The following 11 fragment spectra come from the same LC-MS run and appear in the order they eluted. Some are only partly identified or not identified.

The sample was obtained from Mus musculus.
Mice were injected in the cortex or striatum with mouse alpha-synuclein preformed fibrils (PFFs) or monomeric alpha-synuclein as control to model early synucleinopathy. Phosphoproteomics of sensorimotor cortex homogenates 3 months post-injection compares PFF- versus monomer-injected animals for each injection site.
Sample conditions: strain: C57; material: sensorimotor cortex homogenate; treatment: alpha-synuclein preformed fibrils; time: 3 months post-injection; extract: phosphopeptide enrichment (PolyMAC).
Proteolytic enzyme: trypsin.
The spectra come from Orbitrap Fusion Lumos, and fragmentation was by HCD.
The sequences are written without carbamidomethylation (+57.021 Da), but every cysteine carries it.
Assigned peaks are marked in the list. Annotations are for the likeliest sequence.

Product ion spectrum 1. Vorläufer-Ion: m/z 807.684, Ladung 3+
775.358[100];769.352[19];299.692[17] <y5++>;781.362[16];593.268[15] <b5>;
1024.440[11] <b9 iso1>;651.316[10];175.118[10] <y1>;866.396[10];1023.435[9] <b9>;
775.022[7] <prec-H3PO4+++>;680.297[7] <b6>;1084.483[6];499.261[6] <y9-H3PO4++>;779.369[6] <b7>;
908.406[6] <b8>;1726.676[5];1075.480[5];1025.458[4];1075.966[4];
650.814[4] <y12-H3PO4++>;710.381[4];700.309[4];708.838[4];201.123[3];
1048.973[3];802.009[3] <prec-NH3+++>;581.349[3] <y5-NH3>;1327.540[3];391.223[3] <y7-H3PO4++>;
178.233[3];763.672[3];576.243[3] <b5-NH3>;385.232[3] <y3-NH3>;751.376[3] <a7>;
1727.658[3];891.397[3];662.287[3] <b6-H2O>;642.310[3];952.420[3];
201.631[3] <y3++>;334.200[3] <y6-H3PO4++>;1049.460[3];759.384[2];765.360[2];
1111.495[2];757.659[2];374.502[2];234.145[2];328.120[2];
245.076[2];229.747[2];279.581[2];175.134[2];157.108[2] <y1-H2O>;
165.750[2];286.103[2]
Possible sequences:
- RASYDSVEDSSESENS(ph)PVARR (98%)
Formula: C93H150N31O43P

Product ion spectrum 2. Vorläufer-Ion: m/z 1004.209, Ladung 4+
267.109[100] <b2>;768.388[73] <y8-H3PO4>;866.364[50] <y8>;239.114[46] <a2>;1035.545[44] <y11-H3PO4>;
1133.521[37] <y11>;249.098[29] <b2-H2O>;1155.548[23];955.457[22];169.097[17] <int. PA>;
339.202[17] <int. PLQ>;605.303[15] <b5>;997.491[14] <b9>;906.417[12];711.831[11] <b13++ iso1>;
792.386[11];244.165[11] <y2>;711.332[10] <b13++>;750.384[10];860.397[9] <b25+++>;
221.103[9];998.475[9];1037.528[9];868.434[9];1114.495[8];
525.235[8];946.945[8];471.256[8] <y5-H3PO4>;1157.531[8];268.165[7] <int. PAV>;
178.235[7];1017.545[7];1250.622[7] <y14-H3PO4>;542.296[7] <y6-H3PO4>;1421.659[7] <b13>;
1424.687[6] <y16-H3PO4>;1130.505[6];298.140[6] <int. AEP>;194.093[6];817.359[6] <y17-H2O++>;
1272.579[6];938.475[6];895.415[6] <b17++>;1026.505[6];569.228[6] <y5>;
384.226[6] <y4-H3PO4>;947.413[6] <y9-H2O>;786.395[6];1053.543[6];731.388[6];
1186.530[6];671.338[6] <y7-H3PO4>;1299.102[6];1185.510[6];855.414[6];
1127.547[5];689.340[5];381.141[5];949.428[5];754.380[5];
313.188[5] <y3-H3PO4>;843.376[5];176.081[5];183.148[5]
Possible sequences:
- HEPLQPSAHHSAEPAEAGKAETSESSGSAPAVPEASAS(ph)PK (90%)
Formula: C165H258N49O66P

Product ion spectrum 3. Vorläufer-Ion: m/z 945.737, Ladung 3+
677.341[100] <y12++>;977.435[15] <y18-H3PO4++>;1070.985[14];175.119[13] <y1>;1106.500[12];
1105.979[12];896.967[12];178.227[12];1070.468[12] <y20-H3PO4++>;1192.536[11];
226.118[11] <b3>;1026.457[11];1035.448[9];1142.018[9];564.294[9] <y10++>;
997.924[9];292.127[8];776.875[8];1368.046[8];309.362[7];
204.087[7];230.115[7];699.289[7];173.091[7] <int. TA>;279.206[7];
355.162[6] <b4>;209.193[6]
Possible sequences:
- GPAETAAADS(ph)EADTDPEEERIEAGPAR (60%)
- GPAETAAADSEADT(ph)DPEEERIEAGPAR (30%)

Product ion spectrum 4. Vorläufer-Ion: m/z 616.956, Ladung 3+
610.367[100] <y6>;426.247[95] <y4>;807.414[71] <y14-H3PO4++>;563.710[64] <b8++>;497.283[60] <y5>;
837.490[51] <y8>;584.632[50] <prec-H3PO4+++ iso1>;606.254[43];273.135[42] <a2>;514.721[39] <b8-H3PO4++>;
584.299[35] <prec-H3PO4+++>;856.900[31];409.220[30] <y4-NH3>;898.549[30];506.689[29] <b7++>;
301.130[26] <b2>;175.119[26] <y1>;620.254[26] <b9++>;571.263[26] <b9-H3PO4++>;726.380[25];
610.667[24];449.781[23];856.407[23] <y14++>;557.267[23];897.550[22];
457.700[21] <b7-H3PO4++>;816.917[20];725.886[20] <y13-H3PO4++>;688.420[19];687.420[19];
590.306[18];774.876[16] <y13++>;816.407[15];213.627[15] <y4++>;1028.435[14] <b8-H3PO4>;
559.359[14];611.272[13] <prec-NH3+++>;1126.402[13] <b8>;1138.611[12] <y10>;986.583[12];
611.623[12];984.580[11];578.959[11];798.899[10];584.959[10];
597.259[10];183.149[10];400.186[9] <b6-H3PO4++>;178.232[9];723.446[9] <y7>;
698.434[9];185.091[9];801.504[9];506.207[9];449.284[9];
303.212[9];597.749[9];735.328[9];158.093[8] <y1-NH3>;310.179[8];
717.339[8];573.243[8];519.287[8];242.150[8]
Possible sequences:
- HYSRS(ph)WDNILAPGPR (65%)
- HYS(ph)RSWDNILAPGPR (35%)

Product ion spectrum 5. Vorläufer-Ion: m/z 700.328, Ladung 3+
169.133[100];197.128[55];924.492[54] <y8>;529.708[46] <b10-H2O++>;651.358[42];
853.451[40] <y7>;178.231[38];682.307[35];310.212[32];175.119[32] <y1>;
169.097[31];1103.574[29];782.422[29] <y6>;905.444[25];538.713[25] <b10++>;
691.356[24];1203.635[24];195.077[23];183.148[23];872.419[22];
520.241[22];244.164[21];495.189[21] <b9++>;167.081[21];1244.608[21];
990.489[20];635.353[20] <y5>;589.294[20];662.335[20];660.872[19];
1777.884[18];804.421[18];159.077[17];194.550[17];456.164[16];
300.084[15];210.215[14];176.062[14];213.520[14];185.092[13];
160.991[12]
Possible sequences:
- RAS(ph)PHSSGESVAAFSLYPR (60%)
- RASPHS(ph)SGESVAAFSLYPR (15%)
- RASPHSS(ph)GESVAAFSLYPR (10%)

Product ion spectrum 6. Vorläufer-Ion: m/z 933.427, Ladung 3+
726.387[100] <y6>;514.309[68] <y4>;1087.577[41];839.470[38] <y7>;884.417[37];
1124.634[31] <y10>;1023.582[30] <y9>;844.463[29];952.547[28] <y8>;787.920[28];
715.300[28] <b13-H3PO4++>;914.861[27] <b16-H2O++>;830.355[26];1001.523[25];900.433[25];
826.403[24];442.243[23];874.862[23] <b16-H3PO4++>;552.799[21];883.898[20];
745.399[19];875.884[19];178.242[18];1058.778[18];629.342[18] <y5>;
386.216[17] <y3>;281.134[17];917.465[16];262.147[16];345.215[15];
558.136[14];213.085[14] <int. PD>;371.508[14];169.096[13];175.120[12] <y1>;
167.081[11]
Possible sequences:
- LGCLS(ph)HKSDSCSDFTAILPDKPNR (30%)
- LGCLSHKS(ph)DSCSDFTAILPDKPNR (25%)
- LGCLSHKSDSCS(ph)DFTAILPDKPNR (20%)
- LGCLSHKSDS(ph)CSDFTAILPDKPNR (20%)

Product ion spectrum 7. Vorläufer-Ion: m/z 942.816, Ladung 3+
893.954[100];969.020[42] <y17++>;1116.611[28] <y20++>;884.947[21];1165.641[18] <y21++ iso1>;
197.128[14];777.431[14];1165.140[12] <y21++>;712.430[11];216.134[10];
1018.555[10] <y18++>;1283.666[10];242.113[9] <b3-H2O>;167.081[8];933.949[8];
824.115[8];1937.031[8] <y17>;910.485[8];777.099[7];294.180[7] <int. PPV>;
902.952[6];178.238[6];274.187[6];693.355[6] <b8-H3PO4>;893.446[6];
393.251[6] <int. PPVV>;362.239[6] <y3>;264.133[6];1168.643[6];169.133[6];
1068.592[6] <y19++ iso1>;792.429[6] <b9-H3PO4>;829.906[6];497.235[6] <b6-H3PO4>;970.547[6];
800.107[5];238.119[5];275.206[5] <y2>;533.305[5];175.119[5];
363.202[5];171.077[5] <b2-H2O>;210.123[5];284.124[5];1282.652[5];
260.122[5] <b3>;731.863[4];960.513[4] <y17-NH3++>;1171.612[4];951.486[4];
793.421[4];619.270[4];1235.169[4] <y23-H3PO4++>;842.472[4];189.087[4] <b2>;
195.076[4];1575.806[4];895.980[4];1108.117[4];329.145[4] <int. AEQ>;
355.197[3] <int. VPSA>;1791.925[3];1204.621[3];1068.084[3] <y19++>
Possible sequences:
- TSAAS(ph)PPVVPSAEQPRPIVEEELSKK (90%)
Formula: C120H201N32O44P
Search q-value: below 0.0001

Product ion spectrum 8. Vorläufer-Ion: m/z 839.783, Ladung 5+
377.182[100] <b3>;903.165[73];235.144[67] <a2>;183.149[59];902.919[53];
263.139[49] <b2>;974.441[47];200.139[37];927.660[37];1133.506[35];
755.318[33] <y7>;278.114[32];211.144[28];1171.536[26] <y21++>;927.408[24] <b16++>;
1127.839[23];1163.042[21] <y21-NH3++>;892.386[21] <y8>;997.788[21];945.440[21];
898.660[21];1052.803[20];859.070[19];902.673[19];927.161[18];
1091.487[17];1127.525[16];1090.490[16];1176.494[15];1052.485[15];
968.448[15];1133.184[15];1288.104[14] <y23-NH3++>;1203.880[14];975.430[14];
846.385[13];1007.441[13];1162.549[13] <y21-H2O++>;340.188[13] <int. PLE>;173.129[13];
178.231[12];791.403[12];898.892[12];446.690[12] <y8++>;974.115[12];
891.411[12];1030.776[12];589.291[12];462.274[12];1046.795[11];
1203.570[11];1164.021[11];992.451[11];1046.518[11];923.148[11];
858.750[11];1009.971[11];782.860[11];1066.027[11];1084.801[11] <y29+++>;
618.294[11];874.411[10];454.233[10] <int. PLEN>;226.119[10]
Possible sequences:
- VYNIPLENY(ph)ASGSDHLGSHERPDKFLGPEHGMSSMSR (40%)
- VYNIPLENYAS(ph)GSDHLGSHERPDKFLGPEHGMSSMSR (10%)
- VYNIPLENYASGS(ph)DHLGSHERPDKFLGPEHGMSSMSR (10%)

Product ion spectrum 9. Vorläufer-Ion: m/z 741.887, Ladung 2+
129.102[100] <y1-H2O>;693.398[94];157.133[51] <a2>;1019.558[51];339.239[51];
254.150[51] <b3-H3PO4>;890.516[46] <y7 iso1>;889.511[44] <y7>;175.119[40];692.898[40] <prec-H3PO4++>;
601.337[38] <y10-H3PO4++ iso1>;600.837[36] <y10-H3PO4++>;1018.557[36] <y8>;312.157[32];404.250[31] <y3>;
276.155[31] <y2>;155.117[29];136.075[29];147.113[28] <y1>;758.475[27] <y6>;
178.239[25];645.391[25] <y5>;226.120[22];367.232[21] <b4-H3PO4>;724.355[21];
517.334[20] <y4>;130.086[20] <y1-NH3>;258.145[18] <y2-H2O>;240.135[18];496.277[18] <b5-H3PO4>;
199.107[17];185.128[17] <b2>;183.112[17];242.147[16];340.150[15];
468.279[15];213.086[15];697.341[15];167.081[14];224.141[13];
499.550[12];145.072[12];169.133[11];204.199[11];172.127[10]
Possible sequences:
- ALS(ph)LEMIQLKEK (99%)
Formula: C62H112N15O22PS
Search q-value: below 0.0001

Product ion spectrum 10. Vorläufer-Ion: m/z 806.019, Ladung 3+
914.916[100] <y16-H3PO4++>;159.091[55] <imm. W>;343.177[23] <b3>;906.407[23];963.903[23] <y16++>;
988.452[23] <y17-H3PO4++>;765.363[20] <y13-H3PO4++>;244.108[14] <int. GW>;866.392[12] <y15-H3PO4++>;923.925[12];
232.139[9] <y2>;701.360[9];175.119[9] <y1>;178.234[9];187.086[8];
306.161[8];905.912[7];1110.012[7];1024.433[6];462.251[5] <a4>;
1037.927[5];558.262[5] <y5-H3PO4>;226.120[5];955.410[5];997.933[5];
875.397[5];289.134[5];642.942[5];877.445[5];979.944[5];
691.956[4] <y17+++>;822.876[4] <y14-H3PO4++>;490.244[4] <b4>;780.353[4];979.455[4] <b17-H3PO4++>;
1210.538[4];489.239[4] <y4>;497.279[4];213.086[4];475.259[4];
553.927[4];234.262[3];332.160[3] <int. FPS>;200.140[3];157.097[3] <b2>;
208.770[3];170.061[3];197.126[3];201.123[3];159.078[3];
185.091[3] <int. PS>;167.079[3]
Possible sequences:
- VGWFPSDCLEEVANRS(ph)QEGR (99%)
Formula: C99H151N30O37PS

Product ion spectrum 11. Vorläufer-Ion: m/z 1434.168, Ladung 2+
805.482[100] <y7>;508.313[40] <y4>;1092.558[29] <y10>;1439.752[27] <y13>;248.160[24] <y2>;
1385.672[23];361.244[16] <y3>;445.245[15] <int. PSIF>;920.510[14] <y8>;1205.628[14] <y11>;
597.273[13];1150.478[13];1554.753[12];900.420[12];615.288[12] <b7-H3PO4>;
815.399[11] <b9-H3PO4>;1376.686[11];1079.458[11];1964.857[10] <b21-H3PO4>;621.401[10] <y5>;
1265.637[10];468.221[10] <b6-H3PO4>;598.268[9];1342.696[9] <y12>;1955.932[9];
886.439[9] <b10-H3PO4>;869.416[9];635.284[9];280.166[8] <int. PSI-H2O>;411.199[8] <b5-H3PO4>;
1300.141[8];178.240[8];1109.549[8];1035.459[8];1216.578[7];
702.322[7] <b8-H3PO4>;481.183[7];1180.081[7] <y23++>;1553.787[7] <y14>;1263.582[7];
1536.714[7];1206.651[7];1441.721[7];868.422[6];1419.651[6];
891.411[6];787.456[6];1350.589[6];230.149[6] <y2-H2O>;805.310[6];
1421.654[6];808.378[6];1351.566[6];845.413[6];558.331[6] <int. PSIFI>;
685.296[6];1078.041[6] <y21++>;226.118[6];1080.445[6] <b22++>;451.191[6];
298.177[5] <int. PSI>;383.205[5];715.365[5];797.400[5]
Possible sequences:
- GNS(ph)GLGFSIAGGTDNPHIGDDPSIFITK (98%)
Formula: C122H188N33O45P